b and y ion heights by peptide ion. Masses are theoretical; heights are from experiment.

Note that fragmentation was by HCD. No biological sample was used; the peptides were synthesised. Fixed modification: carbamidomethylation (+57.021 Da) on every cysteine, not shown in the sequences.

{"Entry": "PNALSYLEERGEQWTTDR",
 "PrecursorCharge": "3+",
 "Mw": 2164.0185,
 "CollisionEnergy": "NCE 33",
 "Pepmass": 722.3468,
 "x": [175.119,212.103,283.140,290.146,391.194,396.224,492.241,574.776,639.297,678.321,703.818,760.360,806.379,841.892,885.408,941.950,977.469,992.443,1017.489,1034.490],
 "intensity": [440,539,529,20,50,60,70,110,190,60,70,210,70,270,999,370,609,90,70,549],
 "ion": ["y1","b2","b3","y2","y3","b4","y4","y9 2+","y10 2+","y5","y11 2+","y12 2+","y6","y13 2+","y14 2+","y15 2+","y16 2+","y8","b9","y17 2+"]}

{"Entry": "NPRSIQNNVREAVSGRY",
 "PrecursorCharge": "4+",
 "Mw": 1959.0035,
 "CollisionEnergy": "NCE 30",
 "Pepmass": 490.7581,
 "x": [182.081,228.122,241.622,284.664,291.156,348.693,368.204,395.204,405.714,436.897,455.236,462.736,464.904,469.246,482.236,518.780,568.320,575.802,581.304,583.643,593.650,615.994,632.823,652.341,654.842,690.361,696.379,696.853,739.895,781.384,810.422],
 "intensity": [140,30,90,30,20,50,20,170,30,20,150,20,10,160,819,290,260,350,120,100,20,599,999,100,80,220,60,300,30,20,20],
 "ion": ["y1","b4 2+","y4 2+","b5 2+","y5 2+","b6 2+","b3","y3","b7 2+","b11 3+","b4","b8 2+","y12 3+","y8 2+","y4","y9 2+","b5","y10 2+","y5","y15 3+","b16 3+","y16 3+","y11 2+","y6","b11 2+","b12 2+","b6","y12 2+","b13 2+","y7","b7"]}

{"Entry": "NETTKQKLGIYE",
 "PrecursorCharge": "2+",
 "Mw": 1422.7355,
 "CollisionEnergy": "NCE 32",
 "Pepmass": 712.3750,
 "x": [148.060,244.093,311.124,345.140,424.208,446.188,472.264,481.229,489.785,500.775,557.317,574.283,590.832,594.313,638.848,655.354,702.342,722.408,830.437,850.467,943.521,978.562,1000.542,1079.609,1113.626,1180.657],
 "intensity": [143,619,999,143,24,36,24,24,71,71,59,48,274,48,71,71,131,214,59,178,83,190,107,155,166,143],
 "ion": ["y1","b2","y2","b3","y3","b4","b8 2+","y4","y8 2+","b9 2+","b10 2+","b5","y10 2+","y5","b11 2+","y11 2+","b6","y6","b7","y7","b8","y8","b9","y9","b10","y10"]}

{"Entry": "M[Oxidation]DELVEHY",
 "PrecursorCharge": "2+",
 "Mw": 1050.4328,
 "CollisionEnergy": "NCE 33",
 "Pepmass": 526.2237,
 "x": [182.081,263.070,319.140,392.112,448.183,505.196,547.251,604.265,660.335,733.307,789.378,904.405],
 "intensity": [659,480,999,440,440,90,559,40,400,50,200,220],
 "ion": ["y1","b2","y2","b3","y3","b4","y4","b5","y5","b6","y6","y7"]}

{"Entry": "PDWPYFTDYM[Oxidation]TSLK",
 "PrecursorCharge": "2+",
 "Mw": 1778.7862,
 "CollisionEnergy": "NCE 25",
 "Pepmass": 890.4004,
 "x": [147.113,213.087,260.197,347.229,399.166,448.277,496.219,595.312,659.282,691.321,758.375,784.361,806.351,873.402,974.450,1121.518,1284.582,1381.634,1567.714,1682.741],
 "intensity": [20,350,20,20,569,20,50,20,80,200,80,549,80,80,210,170,170,999,30,20],
 "ion": ["y1","b2","y2","y3","b3","y4","b4","y5","b5","y11 2+","y6","y12 2+","b6","y7","y8","y9","y10","y11","y12","y13"]}

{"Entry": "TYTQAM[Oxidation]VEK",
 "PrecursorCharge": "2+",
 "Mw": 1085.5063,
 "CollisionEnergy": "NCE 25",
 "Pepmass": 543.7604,
 "x": [147.113,265.118,276.155,361.181,366.166,375.224,411.705,493.237,522.259,593.296,721.355,822.403,985.466],
 "intensity": [50,410,30,10,70,30,160,80,50,180,170,999,20],
 "ion": ["y1","b2","y2","y6 2+","b3","y3","y7 2+","y8 2+","y4","y5","y6","y7","y8"]}

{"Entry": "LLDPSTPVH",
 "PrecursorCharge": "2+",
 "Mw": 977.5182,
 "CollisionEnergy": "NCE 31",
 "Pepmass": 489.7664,
 "x": [156.077,227.175,255.145,319.169,342.202,352.198,376.682,453.246,540.278,637.330,752.357,865.441],
 "intensity": [430,390,40,350,200,779,40,140,170,999,340,100],
 "ion": ["y1","b2","y2","y6 2+","b3","y3","y7 2+","y4","y5","y6","y7","y8"]}

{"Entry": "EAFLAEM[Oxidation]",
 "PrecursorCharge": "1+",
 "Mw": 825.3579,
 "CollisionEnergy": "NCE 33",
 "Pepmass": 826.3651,
 "x": [166.053,201.087,295.096,348.155,366.133,461.239,479.217,532.277,626.285],
 "intensity": [859,819,400,999,390,230,140,60,40],
 "ion": ["y1","b2","y2","b3","y3","b4","y4","b5","y5"]}

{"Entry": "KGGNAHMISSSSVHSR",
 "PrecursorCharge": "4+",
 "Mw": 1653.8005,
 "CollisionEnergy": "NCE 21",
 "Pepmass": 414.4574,
 "x": [200.109,262.151,283.146,348.666,380.191,399.210,423.707,480.249,490.569,498.278,509.576,545.769,565.284,579.272,846.406],
 "intensity": [230,154,307,154,77,461,384,307,77,77,999,307,154,77,154],
 "ion": ["y3 2+","y2","b6 2+","b7 2+","y7 2+","y3","y8 2+","y9 2+","y14 3+","y4","y15 3+","y10 2+","b6","b12 2+","y8"]}